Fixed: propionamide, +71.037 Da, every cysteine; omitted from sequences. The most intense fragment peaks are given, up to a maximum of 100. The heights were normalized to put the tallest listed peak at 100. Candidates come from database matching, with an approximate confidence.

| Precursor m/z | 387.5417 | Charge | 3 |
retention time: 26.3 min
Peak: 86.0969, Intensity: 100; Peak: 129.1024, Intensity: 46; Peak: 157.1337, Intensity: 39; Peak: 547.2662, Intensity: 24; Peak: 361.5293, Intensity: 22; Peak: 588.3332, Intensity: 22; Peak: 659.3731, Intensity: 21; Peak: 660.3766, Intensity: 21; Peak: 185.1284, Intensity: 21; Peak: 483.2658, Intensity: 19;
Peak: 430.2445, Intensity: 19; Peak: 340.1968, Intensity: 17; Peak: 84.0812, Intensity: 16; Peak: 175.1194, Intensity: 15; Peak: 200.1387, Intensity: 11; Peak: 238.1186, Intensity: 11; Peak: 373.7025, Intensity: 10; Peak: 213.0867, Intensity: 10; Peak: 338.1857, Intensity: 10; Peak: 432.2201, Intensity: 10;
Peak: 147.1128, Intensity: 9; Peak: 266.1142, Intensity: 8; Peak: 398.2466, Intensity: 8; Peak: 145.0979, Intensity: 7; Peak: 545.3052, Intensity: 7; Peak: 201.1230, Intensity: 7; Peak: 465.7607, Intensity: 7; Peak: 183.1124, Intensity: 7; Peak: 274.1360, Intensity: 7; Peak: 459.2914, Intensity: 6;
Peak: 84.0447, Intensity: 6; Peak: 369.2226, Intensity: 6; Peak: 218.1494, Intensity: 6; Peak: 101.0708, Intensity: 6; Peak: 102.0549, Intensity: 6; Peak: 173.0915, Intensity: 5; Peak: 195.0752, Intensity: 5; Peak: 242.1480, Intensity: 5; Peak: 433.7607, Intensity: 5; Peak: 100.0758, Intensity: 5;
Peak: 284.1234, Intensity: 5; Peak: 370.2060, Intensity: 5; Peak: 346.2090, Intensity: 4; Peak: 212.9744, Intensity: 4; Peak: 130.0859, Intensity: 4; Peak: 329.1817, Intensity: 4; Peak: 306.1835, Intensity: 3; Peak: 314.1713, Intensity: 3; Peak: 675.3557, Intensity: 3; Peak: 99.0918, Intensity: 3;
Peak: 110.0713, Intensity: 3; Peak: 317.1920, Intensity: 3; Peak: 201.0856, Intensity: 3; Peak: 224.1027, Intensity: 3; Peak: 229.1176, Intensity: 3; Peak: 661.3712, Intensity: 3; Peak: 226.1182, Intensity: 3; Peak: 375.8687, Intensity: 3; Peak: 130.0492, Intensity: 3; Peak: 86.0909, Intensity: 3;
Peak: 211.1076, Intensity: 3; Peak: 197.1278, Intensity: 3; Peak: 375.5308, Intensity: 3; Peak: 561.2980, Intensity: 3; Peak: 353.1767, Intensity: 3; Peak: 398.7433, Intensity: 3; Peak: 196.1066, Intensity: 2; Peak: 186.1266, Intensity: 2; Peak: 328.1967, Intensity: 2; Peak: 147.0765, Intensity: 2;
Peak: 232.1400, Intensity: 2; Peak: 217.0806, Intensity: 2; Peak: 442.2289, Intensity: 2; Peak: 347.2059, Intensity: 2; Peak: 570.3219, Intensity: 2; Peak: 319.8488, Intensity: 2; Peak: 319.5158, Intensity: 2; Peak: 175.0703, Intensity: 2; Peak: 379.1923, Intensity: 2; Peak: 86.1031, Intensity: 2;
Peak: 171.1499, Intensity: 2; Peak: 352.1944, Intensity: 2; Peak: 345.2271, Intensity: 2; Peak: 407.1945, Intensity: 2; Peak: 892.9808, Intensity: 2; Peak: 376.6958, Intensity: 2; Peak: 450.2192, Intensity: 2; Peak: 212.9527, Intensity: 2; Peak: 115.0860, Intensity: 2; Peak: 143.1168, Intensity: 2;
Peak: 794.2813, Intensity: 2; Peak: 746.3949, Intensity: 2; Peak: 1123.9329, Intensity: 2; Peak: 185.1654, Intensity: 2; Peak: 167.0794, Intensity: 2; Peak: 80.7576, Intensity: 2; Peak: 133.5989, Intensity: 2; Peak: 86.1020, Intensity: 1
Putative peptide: [+42.0106]-STALAKPQM[+15.9949]R
Estimated confidence: very high
Modified residues: acetylation on the N-terminus and oxidation on M9 | Calculated monoisotopic mass: 1159.6019 Da | Explained intensity: 39% | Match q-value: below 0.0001 | Order taken from the database: Q8-M9
Assigned peaks:
mz,ion
84.0447,imm(Q-17)
84.0812,imm(K-17)
86.0969,imm(L/I)
101.0708,imm(Q)
102.0549,a1
130.0492,b1
175.1194,y1
213.0867,b2-18
274.1360,y4^2
284.1234,b3-18
306.1835,y5-64^2
338.1857,y5^2
347.2059,b7-18^2
373.7025,y6^2
398.2466,y7-64^2
430.2445,y7^2
433.7607,y8-64^2
450.2192,y3
465.7607,y8^2
483.2658,y4-64
547.2662,y4
675.3557,y5
746.3949,y6

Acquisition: The sample was taken from Bos taurus. Recorded for this sample: strain: German Holstein; material: kidney cortex and medulla; medium: total mixed ration, 15% crude protein. Cleavage enzyme: trypsin. Mass spectrometer used: Q Exactive HF.